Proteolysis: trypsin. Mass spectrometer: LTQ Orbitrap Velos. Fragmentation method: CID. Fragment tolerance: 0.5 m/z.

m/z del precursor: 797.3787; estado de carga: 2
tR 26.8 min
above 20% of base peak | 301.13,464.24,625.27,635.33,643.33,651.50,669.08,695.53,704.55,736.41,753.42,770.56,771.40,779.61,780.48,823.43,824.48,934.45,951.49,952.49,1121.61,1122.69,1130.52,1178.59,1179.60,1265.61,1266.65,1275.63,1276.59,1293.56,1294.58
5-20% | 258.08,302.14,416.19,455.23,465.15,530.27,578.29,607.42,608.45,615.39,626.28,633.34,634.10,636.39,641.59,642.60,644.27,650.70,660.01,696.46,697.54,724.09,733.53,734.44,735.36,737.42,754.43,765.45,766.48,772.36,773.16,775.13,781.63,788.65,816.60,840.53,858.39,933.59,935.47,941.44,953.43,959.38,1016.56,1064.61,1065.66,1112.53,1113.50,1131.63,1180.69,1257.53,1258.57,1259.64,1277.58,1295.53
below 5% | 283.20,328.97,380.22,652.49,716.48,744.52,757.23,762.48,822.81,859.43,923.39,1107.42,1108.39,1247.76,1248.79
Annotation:
ion	m/z
y_3	301.13
y_4	464.24
y_5	578.29
y_6	635.33
y_7	736.41
y_8	823.43
y_9	951.49
y_10	1064.61
y_11	1121.61
y_12	1178.59
y_13	1265.61
y_13++	633.34
y_14++	669.08
y_15++	704.55
b_3	258.08
b_5	416.19
b_7	530.27
b_8	643.33
b_9	771.40
b_10	858.39
b_11	959.38
b_12	1016.56
b_13	1130.52
b_14	1293.56
y_3-H2O	283.20
y_9-NH3	934.45
y_15-H2O++	695.53
b_6-H2O	455.23
b_8-H2O	625.27
b_9-H2O	753.42
b_10-H2O	840.53
b_11-H2O	941.44
b_13-H2O	1112.53
b_13-NH3	1113.50
b_14-H2O	1275.63
b_14-NH3	1276.59
p-H2O++	788.65
y_4 isotope	465.15
b_8-H2O isotope	626.28
y_6 isotope	636.39
b_8 isotope	644.27
y_7 isotope	737.42
b_9-H2O isotope	754.43
b_9 isotope	772.36
y_8 isotope	824.48
b_10 isotope	859.43
y_9-NH3 isotope	935.47
y_9 isotope	952.49
y_10 isotope	1065.66
y_11 isotope	1122.69
b_13 isotope	1131.63
y_12 isotope	1179.60
y_13 isotope	1266.65
b_14-NH3 isotope	1277.58
b_14 isotope	1294.58
Candidate sequences:
#1 GEAASGGIQSTGNYPGK (very strong, 99%)
Elemental formula: C66H104N20O26
Precursor mass error: -0.1 ppm
Matched intensity: 75%
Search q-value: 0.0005
Order not fixed by the main ion series: G1-E2, P15-K17